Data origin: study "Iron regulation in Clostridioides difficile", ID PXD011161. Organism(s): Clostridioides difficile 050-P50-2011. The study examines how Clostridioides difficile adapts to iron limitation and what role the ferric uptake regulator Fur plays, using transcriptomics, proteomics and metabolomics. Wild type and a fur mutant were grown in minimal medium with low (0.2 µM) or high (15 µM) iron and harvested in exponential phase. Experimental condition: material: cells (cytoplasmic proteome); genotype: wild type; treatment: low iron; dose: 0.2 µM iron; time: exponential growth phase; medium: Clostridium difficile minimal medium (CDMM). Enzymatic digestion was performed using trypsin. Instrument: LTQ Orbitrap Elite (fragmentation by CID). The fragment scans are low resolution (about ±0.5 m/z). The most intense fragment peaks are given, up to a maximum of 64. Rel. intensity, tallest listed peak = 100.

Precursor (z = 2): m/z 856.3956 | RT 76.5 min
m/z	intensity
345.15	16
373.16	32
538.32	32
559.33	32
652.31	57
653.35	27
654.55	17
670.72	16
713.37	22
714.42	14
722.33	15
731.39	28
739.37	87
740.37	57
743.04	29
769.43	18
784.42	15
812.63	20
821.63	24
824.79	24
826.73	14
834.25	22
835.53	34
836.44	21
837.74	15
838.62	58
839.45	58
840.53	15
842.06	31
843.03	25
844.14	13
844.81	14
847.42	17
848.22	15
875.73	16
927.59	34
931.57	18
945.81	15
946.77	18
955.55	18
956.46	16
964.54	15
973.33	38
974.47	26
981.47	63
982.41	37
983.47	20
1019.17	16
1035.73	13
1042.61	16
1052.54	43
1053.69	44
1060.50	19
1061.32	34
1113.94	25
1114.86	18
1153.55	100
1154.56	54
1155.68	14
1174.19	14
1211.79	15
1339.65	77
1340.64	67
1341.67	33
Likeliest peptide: WWWTAELSNSFER
Confidence: confident, 99%
Runners-up: none in contention
Mods: none
Precursor mass error: -1.4 ppm
Residues the ladder does not order: E6-L7, S10-R13
Matched peaks:
| m/z | ion |
|---|---|
| 1153.55 | y10 |
| 739.37 | y6 |
| 1339.65 | y11 |
| 1340.64 | y11 iso1 |
| 981.47 | y8 |
| 652.31 | y5 |
| 1154.56 | y10 iso1 |
| 1052.54 | y9 |
| 973.33 | b7 |
| 982.41 | y8 iso1 |
| 559.33 | b3 |
| 538.32 | y4 |
| 373.16 | b2 |
| 731.39 | b5 |
| 653.35 | y5 iso1 |
| 974.47 | b7 iso1 |
| 713.37 | b5-18 |
| 1060.50 | b8 |
| 955.55 | b7-18 |
| 847.42 | prec-18^2 |
| 345.15 | a2 |
| 722.33 | y6-17 |